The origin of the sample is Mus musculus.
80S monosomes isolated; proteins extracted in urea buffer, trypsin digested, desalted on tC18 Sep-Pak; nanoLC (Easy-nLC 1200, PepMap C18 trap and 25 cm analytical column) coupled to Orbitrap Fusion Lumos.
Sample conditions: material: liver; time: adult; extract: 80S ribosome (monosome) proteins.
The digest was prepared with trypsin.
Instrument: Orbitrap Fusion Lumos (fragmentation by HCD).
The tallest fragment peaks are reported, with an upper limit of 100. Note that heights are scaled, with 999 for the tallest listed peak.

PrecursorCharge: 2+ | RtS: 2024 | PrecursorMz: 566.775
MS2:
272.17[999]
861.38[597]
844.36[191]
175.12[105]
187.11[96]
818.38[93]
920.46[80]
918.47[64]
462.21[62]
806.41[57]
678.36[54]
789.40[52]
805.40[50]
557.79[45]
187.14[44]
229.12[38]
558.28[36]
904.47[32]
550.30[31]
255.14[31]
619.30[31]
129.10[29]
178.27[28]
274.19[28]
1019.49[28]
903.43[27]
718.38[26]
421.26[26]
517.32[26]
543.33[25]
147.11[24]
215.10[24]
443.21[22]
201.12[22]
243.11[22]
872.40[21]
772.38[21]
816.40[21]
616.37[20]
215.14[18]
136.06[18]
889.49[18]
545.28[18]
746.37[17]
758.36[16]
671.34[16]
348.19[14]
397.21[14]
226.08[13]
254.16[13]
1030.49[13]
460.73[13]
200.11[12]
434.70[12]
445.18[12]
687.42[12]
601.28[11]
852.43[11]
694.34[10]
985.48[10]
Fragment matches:
| m/z | ion |
|---|---|
| 175.12 | y1 |
| 272.17 | y2 |
| 671.34 | y6 |
| 200.11 | b1 |
| 462.21 | b3 |
| 746.37 | b6 |
| 861.38 | b7 |
| 254.16 | y2-H2O |
| 255.14 | y2-NH3 |
| 445.18 | b3-NH3 |
| 601.28 | b5-NH3 |
| 844.36 | b7-NH3 |
Assignment: (+43.01)-RFDGVQDPR (prob. 0.85)
Modifications: carbamylation on the N-terminus
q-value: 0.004
Protein match: Membrane-associated progesterone receptor component 1 (Pgrmc1, O55022)
Residues: 80-88
Taxon: Mus musculus
Neutral mass: 1131.535 Da
Order not shown by the fragments: F2-D3, G4-Q6